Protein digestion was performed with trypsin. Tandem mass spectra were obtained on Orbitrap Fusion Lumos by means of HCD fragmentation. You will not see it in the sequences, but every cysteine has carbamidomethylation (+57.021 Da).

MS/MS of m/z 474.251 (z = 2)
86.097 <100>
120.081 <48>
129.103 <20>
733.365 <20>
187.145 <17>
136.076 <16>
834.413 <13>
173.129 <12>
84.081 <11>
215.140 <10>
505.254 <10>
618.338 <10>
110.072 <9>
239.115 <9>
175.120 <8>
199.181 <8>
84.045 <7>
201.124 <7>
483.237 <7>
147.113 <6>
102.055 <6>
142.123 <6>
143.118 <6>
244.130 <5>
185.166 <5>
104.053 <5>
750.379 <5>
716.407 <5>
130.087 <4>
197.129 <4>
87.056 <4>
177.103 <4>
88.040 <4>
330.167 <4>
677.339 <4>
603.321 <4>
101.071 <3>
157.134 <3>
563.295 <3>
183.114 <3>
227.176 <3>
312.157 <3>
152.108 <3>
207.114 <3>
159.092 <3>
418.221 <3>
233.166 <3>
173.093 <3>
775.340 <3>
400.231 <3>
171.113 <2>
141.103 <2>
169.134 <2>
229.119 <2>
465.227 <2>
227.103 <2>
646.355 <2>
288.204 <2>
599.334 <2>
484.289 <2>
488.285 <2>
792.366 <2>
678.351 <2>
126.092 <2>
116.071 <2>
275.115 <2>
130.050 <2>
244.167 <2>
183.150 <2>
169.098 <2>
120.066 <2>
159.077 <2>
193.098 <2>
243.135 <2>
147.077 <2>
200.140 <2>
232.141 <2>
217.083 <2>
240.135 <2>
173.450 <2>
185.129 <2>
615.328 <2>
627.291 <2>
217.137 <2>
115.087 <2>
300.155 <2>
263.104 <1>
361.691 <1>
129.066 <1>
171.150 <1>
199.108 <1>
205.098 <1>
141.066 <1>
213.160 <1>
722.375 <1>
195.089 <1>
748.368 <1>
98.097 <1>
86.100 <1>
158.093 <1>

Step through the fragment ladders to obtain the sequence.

The precursor appears at m/z 474.251 with charge 2+; its neutral mass is 946.487 Da.

We read the y series from the C-terminus, starting from water plus a proton (19.018):
y1 175.120: +156.102 = R
y2 232.141: +57.021 = G
y3 418.221: +186.080 = W
y4 505.254: +87.033 = S
y5 618.338: +113.084 = L/I
y6 733.365: +115.027 = D
y7 834.413: +101.048 = T
From the final y ion to the full peptide (MH+): 113.08 = L/I

b series | from N-terminus | start H+ (1.007):
b2 215.140: +214.133 = a gap consistent with L/I + T
b3 330.167: +115.027 = D

The matching sequence is ITDLSWGR, which has a calculated mass of 946.487 Da. Telling L from I takes more than these masses.

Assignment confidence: near certain, 99%
Assigned peaks: imm(L/I) at 86.10, y6 at 733.37, a2 at 187.15, y7 at 834.41, b2 at 215.14, y4 at 505.25, y5 at 618.34, y1 at 175.12, b2-H2O at 197.13, imm(D) at 88.04, b3 at 330.17, b3-H2O at 312.16, imm(W) at 159.09, y3 at 418.22, y2 at 232.14, y1-NH3 at 158.09